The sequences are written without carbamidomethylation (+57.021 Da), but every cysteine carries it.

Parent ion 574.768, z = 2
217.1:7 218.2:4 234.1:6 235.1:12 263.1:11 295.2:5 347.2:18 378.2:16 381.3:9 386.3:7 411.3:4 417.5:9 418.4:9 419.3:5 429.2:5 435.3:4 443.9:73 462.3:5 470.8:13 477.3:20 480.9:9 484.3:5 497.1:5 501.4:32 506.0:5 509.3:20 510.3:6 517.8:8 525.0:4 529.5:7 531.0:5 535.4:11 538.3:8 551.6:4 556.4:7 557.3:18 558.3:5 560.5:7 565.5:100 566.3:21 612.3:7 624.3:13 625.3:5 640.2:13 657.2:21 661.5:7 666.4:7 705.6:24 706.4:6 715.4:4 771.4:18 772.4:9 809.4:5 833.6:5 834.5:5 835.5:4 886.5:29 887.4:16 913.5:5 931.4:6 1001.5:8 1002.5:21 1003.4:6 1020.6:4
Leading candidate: FDDFDKYAK
How sure: very strong
Chemical formula: C54H73N11O17
Share of listed intensity explained: 56%
Bonds covered: 8 of 8
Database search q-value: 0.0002
Organism: Chlamydomonas reinhardtii
Precursor neutral mass: 1147.521 Da
Order taken from the database: none
Peak labels: 235.1 a2 | 263.1 b2 | 378.2 b3 | 381.3 y3 | 386.3 y6^2 | 443.9 y7^2 | 501.4 y8^2 | 509.3 y4 | 510.3 y4+i | 565.5 precursor-18^2 | 624.3 y5 | 625.3 y5+i | 640.2 b5 | 771.4 y6 | 772.4 y6+i | 886.5 y7 | 887.4 y7+i | 913.5 b7-18 | 931.4 b7 | 1001.5 y8 | 1002.5 b8 | 1003.4 b8+i

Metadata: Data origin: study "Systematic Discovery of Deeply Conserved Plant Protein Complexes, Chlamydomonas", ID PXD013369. The sample under study is from Chlamydomonas reinhardtii. Recorded for this sample: run type: fraction series; strain: UTEX 2337 (cell wall-less); material: whole cells; extract: nuclear extract (CelLytic PN kit); method: size exclusion fractionation (BioSep-SEC-s4000), Orbitrap Fusion; fraction: 27. Proteins were proteolysed with trypsin. Fragment masses are of low resolution, good to about 0.5 m/z.